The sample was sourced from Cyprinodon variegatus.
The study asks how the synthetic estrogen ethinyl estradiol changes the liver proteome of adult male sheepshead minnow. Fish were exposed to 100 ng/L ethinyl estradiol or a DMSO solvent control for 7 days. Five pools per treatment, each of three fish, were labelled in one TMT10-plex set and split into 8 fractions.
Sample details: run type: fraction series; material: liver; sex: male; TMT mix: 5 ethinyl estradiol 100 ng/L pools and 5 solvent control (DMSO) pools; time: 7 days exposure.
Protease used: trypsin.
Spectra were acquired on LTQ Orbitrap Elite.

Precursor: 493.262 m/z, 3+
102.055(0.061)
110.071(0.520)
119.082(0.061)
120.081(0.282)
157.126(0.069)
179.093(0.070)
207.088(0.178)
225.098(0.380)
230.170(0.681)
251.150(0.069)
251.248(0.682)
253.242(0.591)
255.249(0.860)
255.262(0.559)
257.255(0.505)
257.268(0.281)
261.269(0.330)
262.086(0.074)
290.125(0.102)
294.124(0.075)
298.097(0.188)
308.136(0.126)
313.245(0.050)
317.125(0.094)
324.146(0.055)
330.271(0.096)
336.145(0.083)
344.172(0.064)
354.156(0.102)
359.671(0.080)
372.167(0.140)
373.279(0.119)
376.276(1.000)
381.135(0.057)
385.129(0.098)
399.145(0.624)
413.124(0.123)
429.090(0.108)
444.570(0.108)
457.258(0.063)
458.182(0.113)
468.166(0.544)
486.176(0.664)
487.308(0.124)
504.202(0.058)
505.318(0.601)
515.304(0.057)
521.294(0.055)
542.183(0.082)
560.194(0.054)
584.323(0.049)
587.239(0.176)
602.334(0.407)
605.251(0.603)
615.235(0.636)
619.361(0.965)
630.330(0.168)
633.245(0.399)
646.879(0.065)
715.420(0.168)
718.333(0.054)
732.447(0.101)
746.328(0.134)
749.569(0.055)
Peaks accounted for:
376.28 y1 +K[+229.1629]
505.32 y2 +E
619.36 y3 +N
732.45 y4 +I
262.09 b2 +TC[+57.0215]
399.15 b3 +H
486.18 b4 +S
633.25 b5 +F
317.13 b5^2+
746.33 b6 +I
487.31 y2-18
602.33 y3-17
715.42 y4-17
381.14 b3-18
468.17 b4-18
615.24 b5-18
458.18 a4
605.25 a5
718.33 a6
207.09 internal HS-18
225.10 internal HS
298.10 internal C[+57.0215]H
354.16 internal HSF-18
372.17 internal HSF
385.13 internal C[+57.0215]HS
102.06 imm(E)
110.07 imm(H)
120.08 imm(F)
230.17 cleaved tag
Sequence: TC[+57.0215]HSFIINEK[+229.1629], 0.99
Modified residues: carbamidomethylation on C2 and a TMT 6/10/11-plex tag on K10 | Elemental formula: C62[13C]4H105N16[15N]O19S | Monoisotopic mass: 1476.7598 Da | Backbone bonds with an ion: 8 of 9 | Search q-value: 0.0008 | Residues the ladder does not order: T1-C2